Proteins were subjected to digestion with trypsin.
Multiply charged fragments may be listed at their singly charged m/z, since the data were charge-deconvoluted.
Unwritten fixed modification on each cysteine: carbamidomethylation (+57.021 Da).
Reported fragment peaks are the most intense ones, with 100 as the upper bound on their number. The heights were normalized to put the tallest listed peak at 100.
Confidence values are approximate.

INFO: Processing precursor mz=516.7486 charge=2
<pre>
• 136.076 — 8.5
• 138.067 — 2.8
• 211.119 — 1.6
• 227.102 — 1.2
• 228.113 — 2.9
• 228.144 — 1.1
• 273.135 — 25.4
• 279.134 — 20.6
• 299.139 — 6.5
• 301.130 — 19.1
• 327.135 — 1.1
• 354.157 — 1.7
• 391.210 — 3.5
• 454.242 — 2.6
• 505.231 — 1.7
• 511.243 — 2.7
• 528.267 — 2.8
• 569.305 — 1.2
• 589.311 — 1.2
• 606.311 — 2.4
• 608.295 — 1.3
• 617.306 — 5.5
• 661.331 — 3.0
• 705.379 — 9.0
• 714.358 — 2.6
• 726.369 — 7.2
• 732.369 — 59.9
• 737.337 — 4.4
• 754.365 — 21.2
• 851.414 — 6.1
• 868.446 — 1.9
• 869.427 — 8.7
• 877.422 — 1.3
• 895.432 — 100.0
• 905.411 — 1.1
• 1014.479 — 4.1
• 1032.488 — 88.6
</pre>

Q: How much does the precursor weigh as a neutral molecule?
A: 1031.483 Da, from (m/z − 1.00728) × 2.

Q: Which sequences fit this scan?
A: HYARPEPY (almost certain)

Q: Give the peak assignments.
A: Imm-Y 136.076, internal-PE 227.102, internal-AR 228.144, a(2) 273.135, y(2) 279.134, b(2) 301.130, b(3)-H2O 354.157, internal-YAR 391.210, internal-ARPE 454.242, y(4) 505.231, b(4)-NH3 511.243, b(4) 528.267, b(5)-NH3 608.295, y(5) 661.331, y(6)-H2O 714.358, a(6) 726.369, y(6) 732.369, b(6)-NH3 737.337, b(6) 754.365, b(7) 851.414, y(7)-H2O 877.422, y(7) 895.432, prec 1032.488

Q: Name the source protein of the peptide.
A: KH domain-containing, RNA-binding, signal transduction-associated protein 2-like (LOC113494380, A0A7E5VJN4, Trichoplusia ni), residues 345 to 352.

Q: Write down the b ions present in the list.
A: b2, b4, b6 and b7.